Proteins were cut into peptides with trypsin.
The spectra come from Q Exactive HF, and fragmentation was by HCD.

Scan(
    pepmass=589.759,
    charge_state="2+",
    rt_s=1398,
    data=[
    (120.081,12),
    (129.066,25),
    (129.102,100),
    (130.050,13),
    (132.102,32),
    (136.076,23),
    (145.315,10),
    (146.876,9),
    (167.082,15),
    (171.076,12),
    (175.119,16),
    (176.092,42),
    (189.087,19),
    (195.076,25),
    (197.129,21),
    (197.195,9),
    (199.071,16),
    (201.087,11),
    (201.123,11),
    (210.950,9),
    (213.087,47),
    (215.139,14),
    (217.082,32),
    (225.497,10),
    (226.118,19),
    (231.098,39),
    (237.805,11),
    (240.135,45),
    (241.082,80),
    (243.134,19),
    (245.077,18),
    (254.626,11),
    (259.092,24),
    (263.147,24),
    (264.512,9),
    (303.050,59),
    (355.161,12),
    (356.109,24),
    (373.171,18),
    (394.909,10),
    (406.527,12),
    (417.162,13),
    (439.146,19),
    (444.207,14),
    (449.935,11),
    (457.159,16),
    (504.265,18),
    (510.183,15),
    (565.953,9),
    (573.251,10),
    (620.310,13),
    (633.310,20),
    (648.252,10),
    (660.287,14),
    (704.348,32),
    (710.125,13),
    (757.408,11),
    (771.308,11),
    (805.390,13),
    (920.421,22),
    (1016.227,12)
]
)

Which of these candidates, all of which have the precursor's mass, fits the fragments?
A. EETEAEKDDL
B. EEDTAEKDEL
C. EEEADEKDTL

Option B. b and y ions matched in the spectrum: 3 for A, 7 for B and 3 for C.

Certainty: confident
Ions assigned:
| m/z | ion |
|---|---|
| 132.102 | y1+ |
| 231.098 | a2+ |
| 241.082 | b2-H2O+ |
| 243.134 | y2-H2O+ |
| 259.092 | b2+ |
| 355.161 | int EKD-H2O |
| 356.109 | b3-H2O+ |
| 373.171 | int EKD |
| 417.162 | int EDTA |
| 444.207 | int AEKD |
| 457.159 | b4-H2O+ |
| 504.265 | y4+ |
| 633.310 | y5+ |
| 704.348 | y6+ |
| 805.390 | y7+ |
| 920.421 | y8+ |